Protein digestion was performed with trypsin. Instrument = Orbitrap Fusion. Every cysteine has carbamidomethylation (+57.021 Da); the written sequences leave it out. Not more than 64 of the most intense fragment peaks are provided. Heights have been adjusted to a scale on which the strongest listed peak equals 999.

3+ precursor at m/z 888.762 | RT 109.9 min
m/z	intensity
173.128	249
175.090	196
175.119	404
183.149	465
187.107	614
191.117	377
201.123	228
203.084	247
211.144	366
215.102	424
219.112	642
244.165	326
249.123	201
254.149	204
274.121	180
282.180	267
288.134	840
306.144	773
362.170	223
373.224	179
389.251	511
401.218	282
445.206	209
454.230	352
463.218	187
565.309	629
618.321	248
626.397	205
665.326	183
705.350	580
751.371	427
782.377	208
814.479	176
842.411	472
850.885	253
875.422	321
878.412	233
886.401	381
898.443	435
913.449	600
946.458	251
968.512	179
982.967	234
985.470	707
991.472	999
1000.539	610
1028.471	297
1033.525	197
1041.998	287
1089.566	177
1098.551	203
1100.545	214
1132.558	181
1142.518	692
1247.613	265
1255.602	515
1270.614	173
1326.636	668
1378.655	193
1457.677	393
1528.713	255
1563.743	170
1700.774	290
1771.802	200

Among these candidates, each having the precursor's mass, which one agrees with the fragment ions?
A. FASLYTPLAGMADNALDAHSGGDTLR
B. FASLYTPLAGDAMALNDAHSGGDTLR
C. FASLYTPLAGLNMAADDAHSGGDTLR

B; FASLYTPLAGDAMALNDAHSGGDTLR. Count of matched b and y ions: 16 for A, 20 for B and 15 for C.

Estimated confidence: 99%
Ion assignments:
991.472 → y20++
288.134 → b3-H2O+
306.144 → b3+
1142.518 → y11+
1326.636 → y13+
219.112 → b2+
913.449 → y9+
705.350 → y7+
1255.602 → y12+
389.251 → y3+
842.411 → y8+
183.149 → int. PL-CO
175.119 → y1+
1457.677 → y14+
886.401 → y18++
191.117 → a2+
211.144 → int. PL
454.230 → int. PLAGD
1028.471 → y10+
1700.774 → y17+
1041.998 → y21++
401.218 → b4-H2O+
282.180 → int. PLA
1528.713 → y15+
850.885 → y17++
173.128 → int. SL-CO
618.321 → y6+
203.084 → int. AM
982.967 → y20-NH3++
201.123 → int. SL
1771.802 → y18+
175.090 → int. AM-CO
665.326 → b6-H2O+
274.121 → int. AMA
Likely interfering peptide: DVFTMGARPIASMNALSFGEPSHPK (3+, m/z 887.43): b2+ 215.102, y2+ 244.165, b3+ 362.170, b4+ 463.218, y5+ 565.309, y7+ 751.371, b8+ 878.412, y8+ 898.443, y9+ 985.470, y10+ 1098.551